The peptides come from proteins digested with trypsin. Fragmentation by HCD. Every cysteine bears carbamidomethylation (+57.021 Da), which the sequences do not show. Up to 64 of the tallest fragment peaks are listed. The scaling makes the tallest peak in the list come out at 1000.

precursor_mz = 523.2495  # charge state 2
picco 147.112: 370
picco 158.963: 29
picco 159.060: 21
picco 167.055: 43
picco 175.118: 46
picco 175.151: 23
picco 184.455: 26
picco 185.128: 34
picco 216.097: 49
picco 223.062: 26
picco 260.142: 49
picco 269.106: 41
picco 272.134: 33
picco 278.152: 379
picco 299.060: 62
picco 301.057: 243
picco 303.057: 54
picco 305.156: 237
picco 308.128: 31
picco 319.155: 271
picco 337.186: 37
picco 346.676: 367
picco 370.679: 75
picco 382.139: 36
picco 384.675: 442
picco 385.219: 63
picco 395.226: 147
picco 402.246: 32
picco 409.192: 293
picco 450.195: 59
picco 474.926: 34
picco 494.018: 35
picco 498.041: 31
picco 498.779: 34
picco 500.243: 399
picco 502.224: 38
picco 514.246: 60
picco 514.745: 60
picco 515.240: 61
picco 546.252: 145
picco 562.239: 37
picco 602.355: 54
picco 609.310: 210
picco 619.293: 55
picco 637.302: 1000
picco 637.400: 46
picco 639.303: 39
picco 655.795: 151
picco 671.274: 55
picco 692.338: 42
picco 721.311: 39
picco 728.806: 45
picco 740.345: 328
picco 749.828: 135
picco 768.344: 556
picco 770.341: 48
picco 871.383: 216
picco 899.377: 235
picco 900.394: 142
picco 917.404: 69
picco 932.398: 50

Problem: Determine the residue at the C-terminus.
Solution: That is lysine (K).

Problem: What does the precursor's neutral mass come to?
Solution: The calculation (m/z − 1.00728) × 2 returns 1044.484 Da.

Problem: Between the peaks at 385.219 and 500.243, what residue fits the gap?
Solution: The gap equals 115.024 and corresponds to aspartate (D), which has a residue mass of 115.027.

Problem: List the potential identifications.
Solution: IDRDHMMK
Match confidence: confident, 99%

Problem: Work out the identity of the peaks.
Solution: 637.302 is b(5)+, 768.344 is b(6)+, 384.675 is b(6)++, 500.243 is b(4)+, 278.152 is y(2)+, 147.112 is y(1)+, 740.345 is a(6)+, 409.192 is y(3)+, 319.155 is b(5)++, 899.377 is b(7)+, 871.383 is a(7)+, 609.310 is a(5)+, 546.252 is y(4)+, 385.219 is b(3)+, 514.745 is prec-H2O++ iso1, 514.246 is prec-H2O++, 450.195 is b(7)++, 619.293 is b(5)-H2O+, 932.398 is y(7)+, 260.142 is y(2)-H2O+, 269.106 is internal-HM, 272.134 is internal-DR

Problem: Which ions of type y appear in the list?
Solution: y1, y2, y3, y4 and y7.